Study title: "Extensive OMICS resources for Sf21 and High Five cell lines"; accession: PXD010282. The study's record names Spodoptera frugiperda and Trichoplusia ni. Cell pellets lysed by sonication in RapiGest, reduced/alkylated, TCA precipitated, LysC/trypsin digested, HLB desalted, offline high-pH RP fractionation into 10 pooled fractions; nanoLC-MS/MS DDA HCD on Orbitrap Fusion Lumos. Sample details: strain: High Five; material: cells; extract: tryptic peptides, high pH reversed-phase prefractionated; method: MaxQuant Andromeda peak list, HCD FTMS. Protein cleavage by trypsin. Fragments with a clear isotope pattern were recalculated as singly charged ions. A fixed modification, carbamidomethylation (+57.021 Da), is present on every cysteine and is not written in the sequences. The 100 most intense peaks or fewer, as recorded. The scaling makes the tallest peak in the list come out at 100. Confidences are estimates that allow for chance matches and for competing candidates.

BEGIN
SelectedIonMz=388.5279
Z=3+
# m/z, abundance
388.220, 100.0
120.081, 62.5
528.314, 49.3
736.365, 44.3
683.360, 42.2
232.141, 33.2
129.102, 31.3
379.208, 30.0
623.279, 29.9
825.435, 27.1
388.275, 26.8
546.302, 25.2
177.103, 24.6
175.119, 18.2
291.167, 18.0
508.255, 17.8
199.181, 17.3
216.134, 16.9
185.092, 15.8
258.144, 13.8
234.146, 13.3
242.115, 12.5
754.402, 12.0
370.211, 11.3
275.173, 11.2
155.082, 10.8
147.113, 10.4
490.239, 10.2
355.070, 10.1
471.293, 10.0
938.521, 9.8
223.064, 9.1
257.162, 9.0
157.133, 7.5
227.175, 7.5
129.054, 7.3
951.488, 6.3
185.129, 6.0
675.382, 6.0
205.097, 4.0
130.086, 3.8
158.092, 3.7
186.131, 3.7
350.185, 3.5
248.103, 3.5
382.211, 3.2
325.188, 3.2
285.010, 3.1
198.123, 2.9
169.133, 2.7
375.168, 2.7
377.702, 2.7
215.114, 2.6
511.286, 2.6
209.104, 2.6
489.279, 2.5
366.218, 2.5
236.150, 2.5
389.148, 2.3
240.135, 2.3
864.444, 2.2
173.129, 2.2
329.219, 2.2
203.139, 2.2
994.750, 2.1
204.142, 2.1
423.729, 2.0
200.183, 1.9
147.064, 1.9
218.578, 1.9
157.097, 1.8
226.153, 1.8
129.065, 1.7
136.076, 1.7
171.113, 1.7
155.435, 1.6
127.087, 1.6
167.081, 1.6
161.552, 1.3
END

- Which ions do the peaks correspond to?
  175.12 -> y1+ | 232.14 -> y2+ | 379.21 -> y3+ | 508.26 -> y4+ | 623.28 -> y5+ | 736.37 -> y6+ | 951.49 -> y8+ | 350.19 -> y9+++ | 158.09 -> y1-NH3+ | 215.11 -> y2-NH3+ | 490.24 -> y4-H2O+ | 423.73 -> y7-H2O++ | 185.09 -> a2+ | 329.22 -> SKL internal | 120.08 -> immonium F

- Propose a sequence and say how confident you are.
  DPSKLDEFGR, probability 0.99